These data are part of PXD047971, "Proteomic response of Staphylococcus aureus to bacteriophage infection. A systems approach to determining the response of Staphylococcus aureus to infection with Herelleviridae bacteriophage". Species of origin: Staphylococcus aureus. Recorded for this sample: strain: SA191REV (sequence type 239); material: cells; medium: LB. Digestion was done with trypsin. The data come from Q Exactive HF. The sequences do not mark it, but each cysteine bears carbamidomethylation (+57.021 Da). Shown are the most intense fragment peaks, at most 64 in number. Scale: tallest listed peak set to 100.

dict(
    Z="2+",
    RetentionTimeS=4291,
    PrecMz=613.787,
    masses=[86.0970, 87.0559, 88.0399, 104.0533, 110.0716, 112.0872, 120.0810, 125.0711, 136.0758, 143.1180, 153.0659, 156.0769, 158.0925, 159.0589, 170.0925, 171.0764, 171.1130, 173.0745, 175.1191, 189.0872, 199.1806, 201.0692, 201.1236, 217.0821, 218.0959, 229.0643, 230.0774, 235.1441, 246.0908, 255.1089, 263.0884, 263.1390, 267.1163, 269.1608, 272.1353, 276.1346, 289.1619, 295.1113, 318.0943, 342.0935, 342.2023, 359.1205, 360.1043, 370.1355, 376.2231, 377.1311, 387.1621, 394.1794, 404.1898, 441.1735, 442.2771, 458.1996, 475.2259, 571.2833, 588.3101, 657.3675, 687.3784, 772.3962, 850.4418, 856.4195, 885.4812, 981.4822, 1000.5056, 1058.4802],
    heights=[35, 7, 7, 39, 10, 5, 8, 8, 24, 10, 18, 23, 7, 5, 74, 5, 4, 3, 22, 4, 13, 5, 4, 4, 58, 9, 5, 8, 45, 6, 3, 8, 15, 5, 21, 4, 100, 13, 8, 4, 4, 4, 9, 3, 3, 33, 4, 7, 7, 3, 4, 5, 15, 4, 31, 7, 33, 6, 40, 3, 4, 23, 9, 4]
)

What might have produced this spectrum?
#1 NMMYVLADNR, 99%

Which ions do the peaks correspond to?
{"immonium L/I": 86.0970, "a1": 87.0559, "immonium D": 88.0399, "immonium M": 104.0533, "immonium R-NH3": 112.0872, "immonium Y": 136.0758, "y1-NH3": 158.0925, "y1": 175.1191, "a2": 218.0959, "b2-NH3": 229.0643, "internal DN": 230.0774, "internal YV-CO": 235.1441, "b2": 246.0908, "internal MM": 263.0884, "internal YV": 263.1390, "internal MY-CO": 267.1163, "y2-NH3": 272.1353, "y2": 289.1619, "internal MY": 295.1113, "b3-H2O": 359.1205, "b3-NH3": 360.1043, "internal YVL": 376.2231, "b3": 377.1311, "y3-NH3": 387.1621, "internal MYV": 394.1794, "y3": 404.1898, "y4-NH3": 458.1996, "y4": 475.2259, "y5-NH3": 571.2833, "y5": 588.3101, "y6": 687.3784, "y7": 850.4418, "y8": 981.4822}
Another precursor seems to contribute: IIDIDQSPIGR (2+, m/z 613.84): b3 342.2023, y4 442.2771, y6 657.3675, y7 772.3962, y8 885.4812, y9 1000.5056